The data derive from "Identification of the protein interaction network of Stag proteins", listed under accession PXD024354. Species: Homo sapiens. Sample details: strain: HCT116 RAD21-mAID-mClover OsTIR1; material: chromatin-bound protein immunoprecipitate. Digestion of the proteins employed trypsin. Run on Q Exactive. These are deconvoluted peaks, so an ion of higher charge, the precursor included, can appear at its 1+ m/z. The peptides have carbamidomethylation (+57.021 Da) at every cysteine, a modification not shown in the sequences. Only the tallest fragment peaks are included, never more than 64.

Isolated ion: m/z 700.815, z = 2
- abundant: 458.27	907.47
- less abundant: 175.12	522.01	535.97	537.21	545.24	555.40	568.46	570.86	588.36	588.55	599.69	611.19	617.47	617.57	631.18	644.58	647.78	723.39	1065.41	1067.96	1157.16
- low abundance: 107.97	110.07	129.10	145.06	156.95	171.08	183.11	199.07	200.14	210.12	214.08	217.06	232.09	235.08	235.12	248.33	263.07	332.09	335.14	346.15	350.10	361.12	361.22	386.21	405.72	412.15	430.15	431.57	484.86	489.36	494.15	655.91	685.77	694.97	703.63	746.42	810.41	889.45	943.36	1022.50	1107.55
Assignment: SGSM[+15.9949]DPSGAHPSVR (0.99)
Modified residues: oxidation on M4
Formula: C55H89N19O22S
Calculated mass: 1399.6150 Da
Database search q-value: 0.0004
Protein match: KH domain-containing, RNA-binding, signal transduction-associated protein 1 (KHDRBS1, Q07666)
Organism: Homo sapiens
Measured neutral mass: 1399.615 Da
Order taken from the database: S1-G2, G8-H10, S12-V13
Peak identities:
110.07	imm. H
145.06	b2
175.12	y1
214.08	b3-H2O
232.09	b3
332.09	internal SM[+15.9949]D-H2O
350.10	internal SM[+15.9949]D
361.12	b4-H2O
361.22	y3
405.72	y8++
430.15	b5-CH4SO
458.27	y4
494.15	b5
723.39	y7
810.41	y8
889.45	y9-H2O
907.47	y9
943.36	b10
1022.50	y10